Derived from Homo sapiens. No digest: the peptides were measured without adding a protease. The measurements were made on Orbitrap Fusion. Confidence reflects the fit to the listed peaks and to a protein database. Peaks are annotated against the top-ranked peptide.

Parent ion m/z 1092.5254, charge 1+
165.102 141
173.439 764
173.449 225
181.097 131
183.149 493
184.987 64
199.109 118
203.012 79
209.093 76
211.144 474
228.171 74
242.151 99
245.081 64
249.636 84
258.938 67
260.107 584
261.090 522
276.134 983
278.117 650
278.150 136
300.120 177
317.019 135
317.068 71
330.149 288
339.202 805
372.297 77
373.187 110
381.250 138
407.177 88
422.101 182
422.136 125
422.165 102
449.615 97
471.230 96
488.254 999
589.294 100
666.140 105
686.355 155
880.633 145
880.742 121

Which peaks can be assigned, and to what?
y2-H2O 260.107; b2 276.134; y2 278.117; int MPT 330.149; int PIQ 339.202; b3 407.177; y4-NH3 471.230; y4 488.254; y6 686.355

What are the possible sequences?
FQMPTPIQM (99%)

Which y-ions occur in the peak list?
y2, y4 and y6.

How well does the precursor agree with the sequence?
The calculated m/z is 1092.5217, so the error is +3.4 ppm.